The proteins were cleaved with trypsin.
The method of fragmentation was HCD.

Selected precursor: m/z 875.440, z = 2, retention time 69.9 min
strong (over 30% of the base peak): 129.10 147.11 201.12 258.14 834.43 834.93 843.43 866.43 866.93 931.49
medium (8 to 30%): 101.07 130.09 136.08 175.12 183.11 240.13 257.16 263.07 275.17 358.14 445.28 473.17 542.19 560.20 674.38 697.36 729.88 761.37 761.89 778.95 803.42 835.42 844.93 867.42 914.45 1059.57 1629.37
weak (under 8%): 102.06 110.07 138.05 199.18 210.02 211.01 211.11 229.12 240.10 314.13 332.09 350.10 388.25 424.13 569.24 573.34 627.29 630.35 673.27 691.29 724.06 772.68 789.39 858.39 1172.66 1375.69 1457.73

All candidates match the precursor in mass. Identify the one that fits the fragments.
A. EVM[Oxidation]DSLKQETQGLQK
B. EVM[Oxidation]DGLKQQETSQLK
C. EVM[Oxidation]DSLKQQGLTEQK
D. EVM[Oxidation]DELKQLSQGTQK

A. Matches (b and y ions) = 14 for A, 6 for B, 10 for C and 5 for D.

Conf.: 99%
Peak annotations: imm(Q) 101.07; a1 102.06; y1-H2O 129.10; y1-NH3 130.09; y1 147.11; a2 201.12; b2-H2O 211.11; b2 229.12; y2-H2O 257.16; y2-NH3 258.14; int(M[Oxidation]D) 263.07; y2 275.17; b3-H2O 358.14; y3 388.25; y4 445.28; b4-H2O 473.17; b5-H2O 560.20; y5 573.34; y11++ 630.35; b6-H2O 673.27; y6 674.38; b6 691.29; y13++ 761.37; y7 803.42; precursor-CH4SO++ 843.43; precursor-H2O++ 866.43; precursor-NH3++ 866.93; y8-NH3 914.45; y8 931.49; y9 1059.57; y10 1172.66